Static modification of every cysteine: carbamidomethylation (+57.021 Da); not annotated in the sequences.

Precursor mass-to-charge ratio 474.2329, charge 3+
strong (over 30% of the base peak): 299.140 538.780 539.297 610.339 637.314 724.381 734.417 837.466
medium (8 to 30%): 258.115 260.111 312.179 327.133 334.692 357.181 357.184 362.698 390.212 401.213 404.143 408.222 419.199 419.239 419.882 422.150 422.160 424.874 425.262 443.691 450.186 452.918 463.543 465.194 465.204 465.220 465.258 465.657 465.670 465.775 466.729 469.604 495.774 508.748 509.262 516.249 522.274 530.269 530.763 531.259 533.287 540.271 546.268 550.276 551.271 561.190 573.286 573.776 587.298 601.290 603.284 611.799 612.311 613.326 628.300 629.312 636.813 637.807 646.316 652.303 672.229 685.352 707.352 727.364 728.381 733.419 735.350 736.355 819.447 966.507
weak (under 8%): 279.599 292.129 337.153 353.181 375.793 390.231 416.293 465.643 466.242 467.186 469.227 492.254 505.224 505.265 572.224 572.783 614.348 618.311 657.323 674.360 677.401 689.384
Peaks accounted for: 312.179 y2 +HR, 425.262 y3 +I, 539.297 y4 +N, 610.339 y5 +A, 724.381 y6 +N, 362.698 y6(2+), 837.466 y7 +I, 419.239 y7(2+), 966.507 y8 +E, 629.312 y10(2+) +YQ, 419.882 y10(3+), 327.133 b2 +YY, 522.274 y4-NH3, 707.352 y6-NH3, 538.780 y9-H2O(2+), 299.140 a2
Suggested sequence: YYQEINANIHR
Estimated probability: 99%
PTMs: none
Elemental formula: C63H93N19O19
Calculated monoisotopic mass: 1419.6895 Da
Precursor error: -8.9 ppm
Cleavages seen: 9 of 10
Stretches of unproven order: H10-R11

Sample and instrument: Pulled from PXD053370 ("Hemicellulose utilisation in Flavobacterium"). Organism: Flavobacterium sp. F52. Sample conditions: material: whole cells; medium: minimal A medium with glucose. Proteolysis: trypsin. Instrument of acquisition: Orbitrap Fusion.